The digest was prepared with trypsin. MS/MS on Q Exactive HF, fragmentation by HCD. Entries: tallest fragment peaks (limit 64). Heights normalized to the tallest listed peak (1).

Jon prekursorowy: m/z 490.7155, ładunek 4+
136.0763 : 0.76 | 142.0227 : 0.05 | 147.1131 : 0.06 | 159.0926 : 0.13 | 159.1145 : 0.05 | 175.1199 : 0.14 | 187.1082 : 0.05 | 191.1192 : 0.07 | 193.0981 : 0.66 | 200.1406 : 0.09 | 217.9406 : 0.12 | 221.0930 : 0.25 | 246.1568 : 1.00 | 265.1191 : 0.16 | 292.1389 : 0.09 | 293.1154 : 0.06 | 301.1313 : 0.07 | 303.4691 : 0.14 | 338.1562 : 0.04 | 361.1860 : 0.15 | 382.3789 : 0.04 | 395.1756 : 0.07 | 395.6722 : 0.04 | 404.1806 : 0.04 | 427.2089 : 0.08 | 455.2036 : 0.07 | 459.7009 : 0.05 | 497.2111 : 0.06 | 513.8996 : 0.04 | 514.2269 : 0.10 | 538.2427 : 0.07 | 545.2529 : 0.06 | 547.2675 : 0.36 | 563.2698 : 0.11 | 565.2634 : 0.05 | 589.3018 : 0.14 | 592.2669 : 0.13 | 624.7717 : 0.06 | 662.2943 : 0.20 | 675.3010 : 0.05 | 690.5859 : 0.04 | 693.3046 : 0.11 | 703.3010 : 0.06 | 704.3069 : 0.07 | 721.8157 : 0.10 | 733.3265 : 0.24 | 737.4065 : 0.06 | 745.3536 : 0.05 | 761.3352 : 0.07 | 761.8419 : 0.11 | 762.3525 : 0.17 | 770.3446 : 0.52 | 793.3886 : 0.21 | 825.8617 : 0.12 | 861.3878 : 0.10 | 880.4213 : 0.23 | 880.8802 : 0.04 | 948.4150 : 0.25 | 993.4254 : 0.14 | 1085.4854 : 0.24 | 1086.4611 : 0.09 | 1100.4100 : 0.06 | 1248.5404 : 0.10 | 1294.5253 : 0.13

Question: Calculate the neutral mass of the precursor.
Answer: From (m/z − 1.00728) × 4 we get 1958.833 Da.

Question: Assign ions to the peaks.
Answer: 136.0763 (immonium Y); 159.0926 (immonium W); 175.1199 (y1); 193.0981 (GY-CO internal); 221.0930 (GY internal); 246.1568 (y2); 265.1191 (YE-CO internal); 292.1389 (PGH internal); 293.1154 (YE internal); 301.1313 (HY internal); 361.1860 (y3); 455.2036 (PGHY internal); 513.8996 (y13+++); 547.2675 (y4); 592.2669 (PGHYH internal); 624.7717 (y10++); 662.2943 (y5); 693.3046 (y11++); 721.8157 (y12++); 733.3265 (y6); 761.3352 (y13-H2O++); 761.8419 (y13-H2O++ iso1); 770.3446 (y13++); 825.8617 (y14-H2O++); 861.3878 (y7); 948.4150 (y8); 1085.4854 (y9); 1248.5404 (y10)

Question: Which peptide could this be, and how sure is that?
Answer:
- AGYEPGHYHSQADWDAR: secure, 99%

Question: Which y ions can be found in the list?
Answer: y1, y2, y3, y4, y5, y6, y7, y8, y9, y10, y11, y12 and y13.